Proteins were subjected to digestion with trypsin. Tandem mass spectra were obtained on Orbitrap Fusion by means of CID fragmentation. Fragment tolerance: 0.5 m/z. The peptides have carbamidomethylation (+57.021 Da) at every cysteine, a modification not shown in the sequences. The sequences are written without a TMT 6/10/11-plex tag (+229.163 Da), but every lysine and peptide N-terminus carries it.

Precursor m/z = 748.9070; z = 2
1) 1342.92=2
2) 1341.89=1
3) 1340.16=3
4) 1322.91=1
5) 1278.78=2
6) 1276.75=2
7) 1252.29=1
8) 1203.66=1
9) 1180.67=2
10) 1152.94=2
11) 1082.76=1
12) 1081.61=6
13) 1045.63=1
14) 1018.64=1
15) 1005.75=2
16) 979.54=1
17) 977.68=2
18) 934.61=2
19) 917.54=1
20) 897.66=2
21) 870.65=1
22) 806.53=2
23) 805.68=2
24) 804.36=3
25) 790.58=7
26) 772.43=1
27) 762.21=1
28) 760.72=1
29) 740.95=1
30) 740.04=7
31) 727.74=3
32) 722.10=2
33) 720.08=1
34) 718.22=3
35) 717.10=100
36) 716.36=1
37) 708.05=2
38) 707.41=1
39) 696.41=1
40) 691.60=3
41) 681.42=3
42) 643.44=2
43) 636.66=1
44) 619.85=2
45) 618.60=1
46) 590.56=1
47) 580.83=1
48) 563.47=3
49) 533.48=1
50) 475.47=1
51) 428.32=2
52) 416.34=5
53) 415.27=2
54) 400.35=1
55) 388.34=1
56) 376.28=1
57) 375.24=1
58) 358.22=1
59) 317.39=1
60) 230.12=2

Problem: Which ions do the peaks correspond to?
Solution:
740.04	prec-H2O 2+
790.58	b5
1081.61	y9
416.34	b2
691.60	b4
563.47	b3
1005.75	b7
934.61	y8
977.68	a7
1152.94	b8
1082.76	y9 M+1

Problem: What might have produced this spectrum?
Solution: SVFQVSQM[Oxidation]VAR
ID confidence: 0.99

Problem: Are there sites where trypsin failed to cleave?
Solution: No site was missed.

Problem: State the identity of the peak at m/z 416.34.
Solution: The signal at m/z 416.34 is annotated b2: the first 2 residues (SV), charge 1+.

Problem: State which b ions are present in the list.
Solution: b2, b3, b4, b5, b7 and b8.